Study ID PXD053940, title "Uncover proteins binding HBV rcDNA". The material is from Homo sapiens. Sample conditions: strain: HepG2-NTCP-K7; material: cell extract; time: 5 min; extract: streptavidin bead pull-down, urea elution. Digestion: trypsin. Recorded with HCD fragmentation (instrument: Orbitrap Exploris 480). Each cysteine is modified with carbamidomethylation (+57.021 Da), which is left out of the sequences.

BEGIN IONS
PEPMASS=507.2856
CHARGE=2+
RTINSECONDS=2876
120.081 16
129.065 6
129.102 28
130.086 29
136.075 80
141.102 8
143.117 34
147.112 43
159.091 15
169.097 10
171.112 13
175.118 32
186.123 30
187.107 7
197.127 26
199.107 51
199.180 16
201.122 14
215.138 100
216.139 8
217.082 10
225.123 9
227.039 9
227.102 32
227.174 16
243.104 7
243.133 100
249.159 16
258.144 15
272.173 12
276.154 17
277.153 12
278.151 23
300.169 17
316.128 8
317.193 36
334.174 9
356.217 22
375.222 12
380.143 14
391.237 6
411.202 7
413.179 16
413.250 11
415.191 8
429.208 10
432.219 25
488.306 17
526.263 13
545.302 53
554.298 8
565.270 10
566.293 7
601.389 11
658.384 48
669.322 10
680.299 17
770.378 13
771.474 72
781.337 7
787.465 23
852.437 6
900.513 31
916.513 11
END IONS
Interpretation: PEWILVEK, confident
PTMs: none; Molecular formula: C49H76N10O13; Calculated monoisotopic mass: 1012.5593 Da; Explained intensity: 25%; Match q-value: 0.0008; Protein's organism: Homo sapiens; Neutral mass: 1012.557 Da; Specificity: one end was not made by the enzyme; Order taken from the database: none
Assigned peaks: 147.11 y1; 276.15 y2; 375.22 y3; 488.31 y4; 601.39 y5; 787.47 y6; 916.51 y7; 227.10 b2; 413.18 b3; 526.26 b4; 129.10 y1-H2O; 130.09 y1-NH3; 258.14 y2-H2O; 199.11 a2; 413.25 int WIL; 159.09 imm. W